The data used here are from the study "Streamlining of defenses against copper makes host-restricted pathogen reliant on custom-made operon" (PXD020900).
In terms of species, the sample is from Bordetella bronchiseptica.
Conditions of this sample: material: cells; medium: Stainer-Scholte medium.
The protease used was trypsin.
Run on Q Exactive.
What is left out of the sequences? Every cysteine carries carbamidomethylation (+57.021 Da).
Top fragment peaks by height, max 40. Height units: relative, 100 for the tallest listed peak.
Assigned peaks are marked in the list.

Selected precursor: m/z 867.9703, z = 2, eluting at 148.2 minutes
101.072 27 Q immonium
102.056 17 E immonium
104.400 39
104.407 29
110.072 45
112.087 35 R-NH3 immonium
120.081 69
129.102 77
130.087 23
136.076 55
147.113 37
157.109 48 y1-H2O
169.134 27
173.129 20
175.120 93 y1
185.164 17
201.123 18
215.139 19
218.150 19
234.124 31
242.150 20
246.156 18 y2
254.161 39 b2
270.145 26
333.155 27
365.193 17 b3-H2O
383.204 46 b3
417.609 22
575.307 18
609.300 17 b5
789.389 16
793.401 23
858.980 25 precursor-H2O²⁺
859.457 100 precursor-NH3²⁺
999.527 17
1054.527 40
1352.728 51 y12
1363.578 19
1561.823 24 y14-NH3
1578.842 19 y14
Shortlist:
#1 RPEPECVPLLLGQAR, 0.90
Modified residues: only the fixed ones; Formula: C75H127N23O22S; Theoretical neutral mass: 1733.9247 Da; Matched intensity: 43%; Bond coverage: 6 of 14; Protein's organism: Bordetella bronchiseptica; Neutral mass: 1733.926 Da